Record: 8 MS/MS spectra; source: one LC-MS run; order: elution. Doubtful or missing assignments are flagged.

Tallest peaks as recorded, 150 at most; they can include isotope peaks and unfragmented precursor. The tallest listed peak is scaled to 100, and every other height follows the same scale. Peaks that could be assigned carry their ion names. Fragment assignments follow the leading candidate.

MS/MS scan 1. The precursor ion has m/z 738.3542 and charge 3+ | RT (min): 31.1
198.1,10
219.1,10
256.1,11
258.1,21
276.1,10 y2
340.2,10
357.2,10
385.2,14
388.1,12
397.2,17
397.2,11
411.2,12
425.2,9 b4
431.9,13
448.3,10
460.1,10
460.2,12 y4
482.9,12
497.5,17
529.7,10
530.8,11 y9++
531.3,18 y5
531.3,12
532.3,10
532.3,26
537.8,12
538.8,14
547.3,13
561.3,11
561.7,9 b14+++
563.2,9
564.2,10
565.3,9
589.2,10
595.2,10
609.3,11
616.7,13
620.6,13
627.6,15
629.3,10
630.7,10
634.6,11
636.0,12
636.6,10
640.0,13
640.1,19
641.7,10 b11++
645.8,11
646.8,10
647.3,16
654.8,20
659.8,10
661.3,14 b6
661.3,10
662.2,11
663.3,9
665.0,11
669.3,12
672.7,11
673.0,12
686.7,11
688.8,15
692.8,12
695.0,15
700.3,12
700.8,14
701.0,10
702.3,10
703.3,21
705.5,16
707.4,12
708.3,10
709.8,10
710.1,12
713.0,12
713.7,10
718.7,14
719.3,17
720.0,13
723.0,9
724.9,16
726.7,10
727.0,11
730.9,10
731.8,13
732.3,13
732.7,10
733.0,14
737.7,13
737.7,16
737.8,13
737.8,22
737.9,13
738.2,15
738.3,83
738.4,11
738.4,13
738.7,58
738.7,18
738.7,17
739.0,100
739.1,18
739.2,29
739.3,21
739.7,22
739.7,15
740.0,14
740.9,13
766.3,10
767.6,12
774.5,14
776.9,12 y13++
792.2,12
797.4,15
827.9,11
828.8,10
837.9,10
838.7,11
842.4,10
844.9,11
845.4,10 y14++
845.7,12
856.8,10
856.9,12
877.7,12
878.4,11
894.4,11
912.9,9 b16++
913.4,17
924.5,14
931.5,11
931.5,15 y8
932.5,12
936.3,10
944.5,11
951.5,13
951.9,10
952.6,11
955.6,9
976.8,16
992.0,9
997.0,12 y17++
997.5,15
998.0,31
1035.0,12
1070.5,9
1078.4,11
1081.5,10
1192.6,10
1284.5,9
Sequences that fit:
1. GYGFVHFESEESAK(+114.04)AAIEK 55%
2. GYGFVHFESEESAKAAIEK(+114.04) 45%
Localization is not certain.
From protein: Polyadenylate-binding protein (PABP1A, A0AA51UB21)

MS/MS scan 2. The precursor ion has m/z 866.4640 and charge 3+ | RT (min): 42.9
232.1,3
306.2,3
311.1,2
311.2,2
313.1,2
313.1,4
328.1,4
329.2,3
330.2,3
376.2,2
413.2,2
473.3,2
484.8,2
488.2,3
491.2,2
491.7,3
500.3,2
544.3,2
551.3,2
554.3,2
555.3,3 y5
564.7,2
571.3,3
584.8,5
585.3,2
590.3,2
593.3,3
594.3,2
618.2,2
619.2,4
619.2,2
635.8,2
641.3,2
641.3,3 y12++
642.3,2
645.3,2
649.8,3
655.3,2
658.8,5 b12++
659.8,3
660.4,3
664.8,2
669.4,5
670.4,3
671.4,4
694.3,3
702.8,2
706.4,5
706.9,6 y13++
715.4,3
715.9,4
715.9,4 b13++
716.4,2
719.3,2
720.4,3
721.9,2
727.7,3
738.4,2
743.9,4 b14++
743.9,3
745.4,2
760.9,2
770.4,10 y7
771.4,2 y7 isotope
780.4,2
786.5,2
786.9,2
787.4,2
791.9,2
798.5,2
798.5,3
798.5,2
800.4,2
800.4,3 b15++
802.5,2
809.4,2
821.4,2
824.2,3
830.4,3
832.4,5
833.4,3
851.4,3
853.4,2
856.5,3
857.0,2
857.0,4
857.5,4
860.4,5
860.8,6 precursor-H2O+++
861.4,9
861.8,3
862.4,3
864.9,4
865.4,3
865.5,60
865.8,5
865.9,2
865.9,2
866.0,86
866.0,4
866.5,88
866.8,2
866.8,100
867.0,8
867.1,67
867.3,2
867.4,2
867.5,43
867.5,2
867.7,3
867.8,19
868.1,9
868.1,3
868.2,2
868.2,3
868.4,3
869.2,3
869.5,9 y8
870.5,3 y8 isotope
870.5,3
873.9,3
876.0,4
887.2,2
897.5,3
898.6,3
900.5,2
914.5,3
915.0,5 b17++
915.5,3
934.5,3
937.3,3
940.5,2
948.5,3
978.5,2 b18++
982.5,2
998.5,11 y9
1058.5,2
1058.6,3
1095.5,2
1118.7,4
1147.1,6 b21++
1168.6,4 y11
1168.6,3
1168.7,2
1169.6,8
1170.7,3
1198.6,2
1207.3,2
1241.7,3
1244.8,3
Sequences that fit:
1. EIKNGRLAMTAMLGLEVQSHITGK 45%
2. EIKNGRLAMTAMLGLEVQSHLTGK 45%
The I/L forms fit the peaks equally well.

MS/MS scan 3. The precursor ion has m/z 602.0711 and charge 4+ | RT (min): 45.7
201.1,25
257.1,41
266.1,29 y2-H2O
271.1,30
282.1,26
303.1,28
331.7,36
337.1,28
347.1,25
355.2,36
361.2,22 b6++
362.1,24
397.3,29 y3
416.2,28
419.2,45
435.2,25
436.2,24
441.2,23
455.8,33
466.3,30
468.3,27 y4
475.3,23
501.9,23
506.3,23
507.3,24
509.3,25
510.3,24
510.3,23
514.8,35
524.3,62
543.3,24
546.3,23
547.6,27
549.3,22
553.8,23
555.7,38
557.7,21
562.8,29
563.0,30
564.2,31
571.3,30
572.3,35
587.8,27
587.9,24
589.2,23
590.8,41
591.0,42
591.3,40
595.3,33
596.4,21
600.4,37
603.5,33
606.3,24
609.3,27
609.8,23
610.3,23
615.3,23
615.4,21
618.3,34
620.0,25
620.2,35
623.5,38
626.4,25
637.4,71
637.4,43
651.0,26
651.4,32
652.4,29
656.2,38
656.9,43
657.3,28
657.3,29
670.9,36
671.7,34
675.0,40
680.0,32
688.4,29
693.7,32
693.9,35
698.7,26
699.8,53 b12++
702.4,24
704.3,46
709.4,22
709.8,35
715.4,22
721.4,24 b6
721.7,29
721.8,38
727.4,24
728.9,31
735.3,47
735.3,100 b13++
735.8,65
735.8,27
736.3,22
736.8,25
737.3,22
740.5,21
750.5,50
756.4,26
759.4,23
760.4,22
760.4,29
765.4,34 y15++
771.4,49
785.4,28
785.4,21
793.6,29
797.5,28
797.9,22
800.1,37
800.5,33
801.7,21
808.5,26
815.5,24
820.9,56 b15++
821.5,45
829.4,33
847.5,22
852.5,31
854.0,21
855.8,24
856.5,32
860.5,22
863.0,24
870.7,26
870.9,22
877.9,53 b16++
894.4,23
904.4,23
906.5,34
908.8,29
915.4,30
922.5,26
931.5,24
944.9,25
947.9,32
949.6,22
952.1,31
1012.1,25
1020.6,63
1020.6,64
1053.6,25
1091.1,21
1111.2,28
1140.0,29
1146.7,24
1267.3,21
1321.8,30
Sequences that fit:
1. NFRFGVREFGMGAVANALALHK 99%
Formula: C109H169N33O27S

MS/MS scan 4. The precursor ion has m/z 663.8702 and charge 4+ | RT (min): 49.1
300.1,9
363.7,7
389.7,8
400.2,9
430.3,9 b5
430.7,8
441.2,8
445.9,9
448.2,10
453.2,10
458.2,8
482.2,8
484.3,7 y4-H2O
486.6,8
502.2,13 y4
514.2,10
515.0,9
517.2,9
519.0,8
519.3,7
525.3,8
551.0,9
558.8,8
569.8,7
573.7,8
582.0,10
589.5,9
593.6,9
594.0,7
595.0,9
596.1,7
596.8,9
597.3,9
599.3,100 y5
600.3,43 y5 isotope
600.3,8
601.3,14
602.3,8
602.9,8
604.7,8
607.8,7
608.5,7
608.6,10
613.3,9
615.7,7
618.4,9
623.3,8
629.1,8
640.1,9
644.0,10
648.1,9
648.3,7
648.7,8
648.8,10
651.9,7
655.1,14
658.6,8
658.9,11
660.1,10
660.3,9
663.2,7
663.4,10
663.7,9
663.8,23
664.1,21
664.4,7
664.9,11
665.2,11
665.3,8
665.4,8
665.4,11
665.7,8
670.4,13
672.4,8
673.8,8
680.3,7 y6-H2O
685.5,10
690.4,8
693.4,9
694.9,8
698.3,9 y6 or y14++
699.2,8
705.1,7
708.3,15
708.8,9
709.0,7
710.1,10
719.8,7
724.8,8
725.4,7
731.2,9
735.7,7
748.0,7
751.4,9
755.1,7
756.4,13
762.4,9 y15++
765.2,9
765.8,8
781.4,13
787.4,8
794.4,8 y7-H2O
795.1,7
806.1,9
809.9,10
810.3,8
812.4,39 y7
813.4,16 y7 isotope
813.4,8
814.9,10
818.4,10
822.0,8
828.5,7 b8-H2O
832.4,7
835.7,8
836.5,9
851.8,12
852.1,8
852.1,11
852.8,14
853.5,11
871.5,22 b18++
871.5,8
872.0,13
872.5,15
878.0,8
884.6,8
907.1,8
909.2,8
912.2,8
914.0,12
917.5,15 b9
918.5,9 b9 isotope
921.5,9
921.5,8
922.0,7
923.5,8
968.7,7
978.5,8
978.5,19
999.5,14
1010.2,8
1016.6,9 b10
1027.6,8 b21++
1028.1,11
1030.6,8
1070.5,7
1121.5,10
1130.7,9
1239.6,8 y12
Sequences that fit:
1. VTTGARIFAVLKGVVDGGVNVPHSMK 99%
Formula: C118H198N34O33S; From protein: 60S large subunit ribosomal protein uL18 (A0A7L5NT06)

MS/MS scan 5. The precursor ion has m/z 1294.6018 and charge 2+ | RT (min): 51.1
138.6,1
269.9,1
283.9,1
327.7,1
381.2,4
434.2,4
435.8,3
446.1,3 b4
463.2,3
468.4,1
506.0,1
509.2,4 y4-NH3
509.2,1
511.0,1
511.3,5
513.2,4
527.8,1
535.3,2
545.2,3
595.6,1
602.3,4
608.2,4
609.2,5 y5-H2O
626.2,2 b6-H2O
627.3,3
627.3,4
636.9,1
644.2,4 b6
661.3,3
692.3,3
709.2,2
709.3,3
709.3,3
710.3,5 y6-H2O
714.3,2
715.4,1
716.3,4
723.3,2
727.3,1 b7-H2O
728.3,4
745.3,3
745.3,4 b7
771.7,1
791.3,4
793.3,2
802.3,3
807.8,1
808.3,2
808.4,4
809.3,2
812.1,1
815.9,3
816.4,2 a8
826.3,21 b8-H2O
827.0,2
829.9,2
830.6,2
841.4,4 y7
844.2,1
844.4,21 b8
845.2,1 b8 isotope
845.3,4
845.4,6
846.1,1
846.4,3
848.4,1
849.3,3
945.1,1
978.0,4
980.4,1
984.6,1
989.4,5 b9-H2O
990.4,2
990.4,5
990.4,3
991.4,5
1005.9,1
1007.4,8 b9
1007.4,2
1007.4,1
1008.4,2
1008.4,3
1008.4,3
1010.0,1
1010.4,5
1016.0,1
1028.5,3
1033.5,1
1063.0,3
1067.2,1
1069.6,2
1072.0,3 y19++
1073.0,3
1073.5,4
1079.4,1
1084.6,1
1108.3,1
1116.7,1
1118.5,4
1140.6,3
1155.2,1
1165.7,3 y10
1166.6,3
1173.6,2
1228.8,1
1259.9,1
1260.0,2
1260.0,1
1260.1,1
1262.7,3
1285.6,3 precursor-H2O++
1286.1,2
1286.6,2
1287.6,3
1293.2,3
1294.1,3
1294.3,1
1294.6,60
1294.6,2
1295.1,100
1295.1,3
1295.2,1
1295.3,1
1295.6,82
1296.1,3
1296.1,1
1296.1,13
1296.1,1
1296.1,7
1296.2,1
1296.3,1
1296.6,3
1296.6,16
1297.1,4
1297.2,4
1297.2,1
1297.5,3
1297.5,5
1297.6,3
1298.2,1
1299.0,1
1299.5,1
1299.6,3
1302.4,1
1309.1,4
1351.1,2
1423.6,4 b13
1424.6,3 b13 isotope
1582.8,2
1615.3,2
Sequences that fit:
1. ENSDPTTVYPGFDPLNLTTDYTK 99%
Formula: C115H170N26O42; From protein: Chloroplast light-harvesting complex I protein (Lhca4, A8HPC1)

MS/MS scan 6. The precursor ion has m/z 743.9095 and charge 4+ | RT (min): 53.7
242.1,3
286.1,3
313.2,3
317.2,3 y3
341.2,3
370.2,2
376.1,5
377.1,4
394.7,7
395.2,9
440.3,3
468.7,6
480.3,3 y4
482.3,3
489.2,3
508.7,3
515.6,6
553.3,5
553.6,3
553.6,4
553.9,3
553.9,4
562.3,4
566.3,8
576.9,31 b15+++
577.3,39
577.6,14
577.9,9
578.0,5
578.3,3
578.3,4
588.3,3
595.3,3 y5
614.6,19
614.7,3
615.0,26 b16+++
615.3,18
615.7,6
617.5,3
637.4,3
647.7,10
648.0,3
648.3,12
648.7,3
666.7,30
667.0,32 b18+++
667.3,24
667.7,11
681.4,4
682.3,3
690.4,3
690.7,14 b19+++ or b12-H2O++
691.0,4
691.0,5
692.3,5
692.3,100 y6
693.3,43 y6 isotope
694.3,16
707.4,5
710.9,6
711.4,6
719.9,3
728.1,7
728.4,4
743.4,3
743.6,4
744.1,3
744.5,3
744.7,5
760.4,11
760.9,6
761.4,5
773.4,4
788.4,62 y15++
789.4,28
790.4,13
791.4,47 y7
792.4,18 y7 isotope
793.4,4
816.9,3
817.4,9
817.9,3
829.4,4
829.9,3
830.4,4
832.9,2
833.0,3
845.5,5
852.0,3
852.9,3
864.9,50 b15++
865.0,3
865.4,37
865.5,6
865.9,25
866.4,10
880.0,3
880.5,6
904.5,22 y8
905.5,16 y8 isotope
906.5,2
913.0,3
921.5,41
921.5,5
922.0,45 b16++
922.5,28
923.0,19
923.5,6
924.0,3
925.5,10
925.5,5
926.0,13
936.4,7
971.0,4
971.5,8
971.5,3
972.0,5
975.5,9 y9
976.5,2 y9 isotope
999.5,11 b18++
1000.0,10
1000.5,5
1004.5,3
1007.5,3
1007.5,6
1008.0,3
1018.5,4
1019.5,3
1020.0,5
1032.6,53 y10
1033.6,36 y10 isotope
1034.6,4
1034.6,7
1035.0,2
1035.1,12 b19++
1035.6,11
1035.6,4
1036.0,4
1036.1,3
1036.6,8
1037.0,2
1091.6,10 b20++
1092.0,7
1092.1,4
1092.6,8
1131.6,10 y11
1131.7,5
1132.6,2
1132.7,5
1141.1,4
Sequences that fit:
1. MRIAEVYHGRLAM(+15.99)LAIVGALVPDYLGK 55%
2. M(+15.99)RIAEVYHGRLAMLAIVGALVPDYLGK 45%
Localization is not certain.
From protein: Chloroplast light-harvesting complex I protein Lhca1 (A4QPI5)

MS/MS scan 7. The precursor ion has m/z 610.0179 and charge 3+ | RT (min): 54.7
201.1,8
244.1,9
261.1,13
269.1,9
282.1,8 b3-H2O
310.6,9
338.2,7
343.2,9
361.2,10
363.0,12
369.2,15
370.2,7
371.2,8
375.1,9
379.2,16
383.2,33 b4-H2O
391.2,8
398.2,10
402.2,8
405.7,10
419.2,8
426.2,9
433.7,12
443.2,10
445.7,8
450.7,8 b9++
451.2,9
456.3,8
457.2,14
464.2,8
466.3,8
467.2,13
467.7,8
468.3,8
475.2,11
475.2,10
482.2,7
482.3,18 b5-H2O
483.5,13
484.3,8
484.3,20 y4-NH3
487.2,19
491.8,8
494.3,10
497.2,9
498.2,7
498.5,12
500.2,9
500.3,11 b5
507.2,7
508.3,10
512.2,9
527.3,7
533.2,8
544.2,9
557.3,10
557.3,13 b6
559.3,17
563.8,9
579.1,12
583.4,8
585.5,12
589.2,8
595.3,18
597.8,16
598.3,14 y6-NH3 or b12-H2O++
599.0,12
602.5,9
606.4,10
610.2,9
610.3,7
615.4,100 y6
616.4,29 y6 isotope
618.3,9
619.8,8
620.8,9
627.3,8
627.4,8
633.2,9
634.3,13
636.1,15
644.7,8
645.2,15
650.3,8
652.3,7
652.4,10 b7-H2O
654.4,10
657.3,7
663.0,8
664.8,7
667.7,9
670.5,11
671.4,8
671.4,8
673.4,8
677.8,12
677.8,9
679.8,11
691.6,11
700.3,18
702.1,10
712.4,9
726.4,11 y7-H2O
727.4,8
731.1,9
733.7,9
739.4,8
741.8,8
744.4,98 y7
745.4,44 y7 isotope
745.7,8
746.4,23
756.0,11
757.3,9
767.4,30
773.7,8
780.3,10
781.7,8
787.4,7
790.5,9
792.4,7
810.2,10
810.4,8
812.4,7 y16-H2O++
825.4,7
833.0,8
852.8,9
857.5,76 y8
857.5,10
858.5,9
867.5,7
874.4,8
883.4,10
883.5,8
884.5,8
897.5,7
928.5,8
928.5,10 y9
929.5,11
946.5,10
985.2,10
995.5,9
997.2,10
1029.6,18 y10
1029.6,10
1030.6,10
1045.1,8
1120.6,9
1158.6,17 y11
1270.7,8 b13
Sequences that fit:
1. SVITVGIETALEGGQILK 90%
Formula: C81H142N20O27; From protein: Porin-like protein (Q9FPM7)

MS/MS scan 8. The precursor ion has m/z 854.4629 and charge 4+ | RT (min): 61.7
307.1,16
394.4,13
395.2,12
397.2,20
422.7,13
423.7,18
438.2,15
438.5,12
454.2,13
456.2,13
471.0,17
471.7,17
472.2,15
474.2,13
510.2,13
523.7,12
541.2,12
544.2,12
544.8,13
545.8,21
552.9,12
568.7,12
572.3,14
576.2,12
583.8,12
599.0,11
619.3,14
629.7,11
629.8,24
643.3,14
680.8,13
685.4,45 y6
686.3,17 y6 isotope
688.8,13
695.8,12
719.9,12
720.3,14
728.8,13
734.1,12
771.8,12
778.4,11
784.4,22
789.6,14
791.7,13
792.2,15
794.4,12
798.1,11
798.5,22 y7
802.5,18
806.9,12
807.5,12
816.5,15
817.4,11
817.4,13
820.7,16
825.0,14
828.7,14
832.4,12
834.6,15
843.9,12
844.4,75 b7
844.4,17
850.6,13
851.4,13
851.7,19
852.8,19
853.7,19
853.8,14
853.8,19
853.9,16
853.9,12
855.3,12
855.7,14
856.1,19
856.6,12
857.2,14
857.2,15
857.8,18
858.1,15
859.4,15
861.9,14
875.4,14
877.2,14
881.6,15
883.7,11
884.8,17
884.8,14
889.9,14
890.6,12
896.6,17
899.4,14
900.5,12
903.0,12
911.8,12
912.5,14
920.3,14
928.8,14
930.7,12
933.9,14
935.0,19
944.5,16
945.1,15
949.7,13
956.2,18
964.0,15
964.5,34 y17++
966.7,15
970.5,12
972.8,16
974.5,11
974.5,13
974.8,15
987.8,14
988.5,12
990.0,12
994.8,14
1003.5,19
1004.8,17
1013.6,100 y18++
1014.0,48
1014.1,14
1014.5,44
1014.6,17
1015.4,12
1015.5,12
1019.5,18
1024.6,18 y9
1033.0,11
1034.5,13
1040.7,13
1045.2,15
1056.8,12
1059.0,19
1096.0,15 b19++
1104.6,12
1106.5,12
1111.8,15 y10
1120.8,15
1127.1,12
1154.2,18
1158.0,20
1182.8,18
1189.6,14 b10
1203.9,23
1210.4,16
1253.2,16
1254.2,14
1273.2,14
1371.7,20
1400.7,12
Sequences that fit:
1. TNERPVFPFTSIVGQEEMKLSLILNVIDPK 99%
Formula: C155H252N38O46S; From protein: Magnesium-chelatase subunit ChlI (chlI, P31205)

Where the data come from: Taxon: Euglena gracilis. Digestion was done with trypsin. Fragments were measured at unit resolution, so match them within 0.5 m/z.